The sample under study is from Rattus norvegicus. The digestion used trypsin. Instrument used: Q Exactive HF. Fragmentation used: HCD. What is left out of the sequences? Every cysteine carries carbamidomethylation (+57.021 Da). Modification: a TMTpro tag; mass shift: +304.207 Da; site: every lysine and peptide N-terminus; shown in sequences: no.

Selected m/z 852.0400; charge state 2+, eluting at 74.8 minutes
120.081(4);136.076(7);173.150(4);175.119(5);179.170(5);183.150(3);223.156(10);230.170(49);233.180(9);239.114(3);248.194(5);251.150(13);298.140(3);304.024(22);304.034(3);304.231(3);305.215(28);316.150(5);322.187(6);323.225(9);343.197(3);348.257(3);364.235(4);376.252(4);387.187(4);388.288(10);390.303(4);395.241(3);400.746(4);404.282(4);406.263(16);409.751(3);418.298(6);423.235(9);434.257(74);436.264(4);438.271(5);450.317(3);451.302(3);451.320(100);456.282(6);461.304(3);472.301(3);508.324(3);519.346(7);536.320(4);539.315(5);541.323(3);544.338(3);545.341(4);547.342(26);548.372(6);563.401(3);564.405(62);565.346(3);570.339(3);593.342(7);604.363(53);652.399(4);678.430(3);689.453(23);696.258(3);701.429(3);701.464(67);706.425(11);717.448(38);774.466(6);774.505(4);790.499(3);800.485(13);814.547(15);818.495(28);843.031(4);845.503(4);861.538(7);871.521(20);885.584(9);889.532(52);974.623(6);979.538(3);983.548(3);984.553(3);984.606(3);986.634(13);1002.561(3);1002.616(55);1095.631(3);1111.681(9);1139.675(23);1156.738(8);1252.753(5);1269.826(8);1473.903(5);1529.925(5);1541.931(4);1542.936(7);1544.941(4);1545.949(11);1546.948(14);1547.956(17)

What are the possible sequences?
{"ELGITALHIK": "99%"}

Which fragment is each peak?
223.156 -> int. LH-CO, 251.150 -> int. LH, 305.215 -> cleaved tag, 322.187 -> int. ALH, 343.197 -> int. GITA, 364.235 -> int. LHI, 406.263 -> a1, 423.235 -> int. TALH, 434.257 -> b1, 451.320 -> y1, 519.346 -> a2, 547.342 -> b2, 564.405 -> y2, 570.339 -> b8^2, 604.363 -> b3, 689.453 -> a4, 701.464 -> y3, 717.448 -> b4, 790.499 -> a5, 800.485 -> b5-H2O, 814.547 -> y4, 818.495 -> b5, 843.031 -> precursor-H2O^2, 861.538 -> a6, 871.521 -> b6-H2O, 885.584 -> y5, 889.532 -> b6, 974.623 -> a7, 984.606 -> b7-H2O, 986.634 -> y6, 1002.616 -> b7, 1111.681 -> a8, 1139.675 -> b8, 1156.738 -> y8, 1252.753 -> b9, 1269.826 -> y9

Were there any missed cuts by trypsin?
No.

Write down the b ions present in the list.
b1, b2, b3, b4, b5, b6, b7, b8 and b9.

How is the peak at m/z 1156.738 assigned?
The signal at m/z 1156.738 is annotated y8: the last 8 residues (GITALHIK), charge 1+.

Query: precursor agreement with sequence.
The calculated m/z comes out at 852.0392, for an error of +0.9 ppm.